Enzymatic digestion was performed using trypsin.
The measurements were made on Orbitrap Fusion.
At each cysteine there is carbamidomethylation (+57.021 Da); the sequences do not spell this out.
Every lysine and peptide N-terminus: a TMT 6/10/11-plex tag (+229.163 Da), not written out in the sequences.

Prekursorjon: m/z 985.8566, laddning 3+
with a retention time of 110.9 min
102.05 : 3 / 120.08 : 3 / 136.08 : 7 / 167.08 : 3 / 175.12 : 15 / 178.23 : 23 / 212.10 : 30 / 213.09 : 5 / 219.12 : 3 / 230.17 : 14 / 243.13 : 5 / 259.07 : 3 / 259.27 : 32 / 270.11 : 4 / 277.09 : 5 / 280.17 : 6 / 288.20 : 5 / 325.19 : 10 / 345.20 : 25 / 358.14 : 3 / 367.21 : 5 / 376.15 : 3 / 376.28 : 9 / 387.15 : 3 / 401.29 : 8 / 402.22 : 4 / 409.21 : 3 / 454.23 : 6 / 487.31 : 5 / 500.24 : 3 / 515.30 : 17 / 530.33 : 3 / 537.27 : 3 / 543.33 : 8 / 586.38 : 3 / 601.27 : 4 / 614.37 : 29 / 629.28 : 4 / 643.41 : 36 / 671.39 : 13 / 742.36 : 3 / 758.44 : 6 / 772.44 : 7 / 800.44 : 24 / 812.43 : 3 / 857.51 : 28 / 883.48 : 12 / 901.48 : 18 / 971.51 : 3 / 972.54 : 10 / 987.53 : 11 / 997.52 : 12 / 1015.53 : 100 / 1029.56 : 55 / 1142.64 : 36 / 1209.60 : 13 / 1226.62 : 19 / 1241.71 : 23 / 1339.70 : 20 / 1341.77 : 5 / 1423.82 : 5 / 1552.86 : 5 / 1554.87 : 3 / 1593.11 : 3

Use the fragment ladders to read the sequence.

Since the precursor at m/z 985.8566 has charge 3+, its neutral mass is 2954.548 Da.

y ladder, read from the C-terminal end, beginning with water plus a proton (19.018):
y1 175.12: +156.10 = R
y2 288.20: +113.08 = L/I
y3 401.29: +113.09 = L/I
y4 530.33: +129.04 = E
y5 643.41: +113.08 = L/I
y6 758.44: +115.03 = D
y7 857.51: +99.07 = V
y8 972.54: +115.03 = D
y9 1029.56: +57.02 = G
y10 1142.64: +113.08 = L/I
y11 1241.71: +99.07 = V
Remaining mass between the last y ion and MH+: 1713.85 = an open gap

b ions: N-terminus first, starting mass one proton (1.007):
b1 345.20: +344.19 = D with the terminal +229.16
b2 402.22: +57.02 = G
b3 515.30: +113.08 = L/I
b4 614.37: +99.07 = V
b5 671.39: +57.02 = G
b6 800.44: +129.05 = E
b7 901.48: +101.04 = T
b8 1015.53: +114.05 = N
b10 1226.62: +211.09 = a gap, perhaps N + P
b11 1339.70: +113.08 = L/I

Joining the ladders at b 1339.70 and y 1241.71: 375.15 = an open gap

Result: DGLVGETN[211.09 Da]L[375.15 Da]VLGDVDLELLR, incomplete where a mass is shown. L = Leu or Ile.

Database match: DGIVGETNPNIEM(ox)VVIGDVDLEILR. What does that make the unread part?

PN accounts for the 211.09 gap (calc. 211.096).
EM(ox)V accounts for the 375.15 gap (calc. 375.146).
Its calculated mass is 2954.547 Da, and the precursor gives 2954.548.

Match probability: 99%
Marked peaks: 102.05 imm E, 175.12 y1, 212.10 internal NP, 230.17 cleaved tag, 243.13 internal IE, 259.07 internal EM(ox)-H2O, 277.09 internal EM(ox), 288.20 y2, 325.19 internal PNI, 345.20 b1, 358.14 internal EM(ox)V-H2O, 376.15 internal EM(ox)V, 387.15 internal GDVD, 401.29 y3, 402.22 b2, 454.23 internal PNIE, 487.31 a3, 515.30 b3, 530.33 y4, 586.38 a4, 601.27 internal PNIEM(ox), 614.37 b4, 643.41 y5, 671.39 b5, 758.44 y6, 772.44 a6, 800.44 b6, 857.51 y7, 883.48 b7-H2O, 901.48 b7, 972.54 y8, 987.53 a8, 997.52 b8-H2O, 1015.53 b8, 1029.56 y9, 1142.64 y10, 1209.60 b10-NH3, 1226.62 b10, 1241.71 y11, 1339.70 b11, 1423.82 y13-CH4SO, 1552.86 y14-CH4SO